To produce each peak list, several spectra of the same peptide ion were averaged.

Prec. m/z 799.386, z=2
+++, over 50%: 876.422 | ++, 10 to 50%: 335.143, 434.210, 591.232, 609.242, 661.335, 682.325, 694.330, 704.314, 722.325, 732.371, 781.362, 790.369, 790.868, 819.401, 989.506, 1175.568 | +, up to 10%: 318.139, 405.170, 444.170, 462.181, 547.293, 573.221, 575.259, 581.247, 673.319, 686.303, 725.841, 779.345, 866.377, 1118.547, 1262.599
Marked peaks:
- 335.143: y2
- 434.210: y3
- 547.293: y4
- 661.335: y5
- 732.371: y6
- 819.401: y7
- 876.422: y8
- 989.506: y9
- 1118.547: y10
- 1175.568: y11
- 1262.599: y12
- 682.325: y13 2+
- 725.841: y14 2+
- 609.242: b6
- 722.325: b7
- 779.345: b8
- 866.377: b9
- 673.319: y13-H2O 2+
- 318.139: b3-H2O
- 405.170: b4-H2O
- 591.232: b6-H2O
- 704.314: b7-H2O
- 581.247: a6
- 694.330: a7
- 790.369: precursor-H2O 2+
- 790.868: precursor-NH3 2+
Candidate: FSTSGEIGSANIVC(+57.02)R
Posterior probability: 99%
Modifications: carbamidomethylation on C14; Theoretical neutral mass: 1596.7566 Da; Bond coverage: 13 of 14; From protein: Proliferating cell nuclear antigen (PCNA, Q43266); Protein positions: 169-183; Protein's organism: Zea mays; Stretches of unproven order: C14-R15

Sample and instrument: Sample species: Zea mays. Fragmentation = CID.